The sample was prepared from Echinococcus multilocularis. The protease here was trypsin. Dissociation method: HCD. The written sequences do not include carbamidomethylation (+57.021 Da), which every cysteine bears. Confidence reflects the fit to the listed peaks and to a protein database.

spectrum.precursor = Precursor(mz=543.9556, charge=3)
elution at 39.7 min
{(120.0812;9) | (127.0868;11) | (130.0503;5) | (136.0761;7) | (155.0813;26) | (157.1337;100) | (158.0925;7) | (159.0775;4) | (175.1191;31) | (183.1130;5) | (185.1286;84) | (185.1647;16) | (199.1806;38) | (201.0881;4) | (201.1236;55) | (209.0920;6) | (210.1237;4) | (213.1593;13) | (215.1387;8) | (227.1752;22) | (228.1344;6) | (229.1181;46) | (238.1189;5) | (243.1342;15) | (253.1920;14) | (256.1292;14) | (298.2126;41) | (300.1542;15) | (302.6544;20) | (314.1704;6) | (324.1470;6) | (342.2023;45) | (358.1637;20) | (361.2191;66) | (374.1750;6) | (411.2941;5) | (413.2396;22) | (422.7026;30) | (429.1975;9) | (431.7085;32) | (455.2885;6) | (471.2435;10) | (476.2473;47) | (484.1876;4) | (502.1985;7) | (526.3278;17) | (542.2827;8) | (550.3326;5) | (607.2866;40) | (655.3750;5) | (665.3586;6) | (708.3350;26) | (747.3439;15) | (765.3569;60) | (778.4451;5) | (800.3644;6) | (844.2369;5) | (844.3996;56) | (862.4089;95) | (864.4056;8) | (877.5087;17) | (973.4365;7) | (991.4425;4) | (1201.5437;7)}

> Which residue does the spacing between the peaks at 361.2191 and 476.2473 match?
Gap 115.0282: aspartate (D), residue mass 115.0269.

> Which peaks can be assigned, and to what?
y1 = 175.12 | y3 = 361.22 | y4 = 476.25 | y5 = 607.29 | y6 = 708.34 | y7 = 765.36 | y8 = 862.41 | y8++ = 431.71 | y9 = 991.44 | b2 = 185.13 | b3 = 298.21 | b4 = 411.29 | b5 = 526.33 | y1-NH3 = 158.09 | y7-H2O = 747.34 | y7-H2O++ = 374.18 | y8-H2O = 844.40 | y8-H2O++ = 422.70 | y9-H2O = 973.44 | y11-H2O = 1201.54 | a2 = 157.13 | int PG-CO = 127.09 | int PG = 155.08 | int GT = 159.08 | int LL-CO = 199.18 | int ID-CO = 201.12 | int LE-CO = 215.14 | int LL = 227.18 | int ID = 229.12 | int PGT-H2O = 238.12 | int LE = 243.13 | int PGT = 256.13 | int LID = 342.20 | int DLE = 358.16 | int LLID = 455.29 | int IDLE = 471.24 | int PGTMD = 502.20

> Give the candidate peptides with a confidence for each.
ALLIDLEPGTMDSVR
Reliability: 99%
Alternatives: n/a

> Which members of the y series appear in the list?
y1, y3, y4, y5, y6, y7, y8 and y9.

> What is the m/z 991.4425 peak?
At m/z 991.4425: y9, corresponding to the last 9 residues (EPGTMDSVR), charge 1+.

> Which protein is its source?
Tubulin beta-3 chain (TUB-3, Q9NFZ5), residues 63 to 77.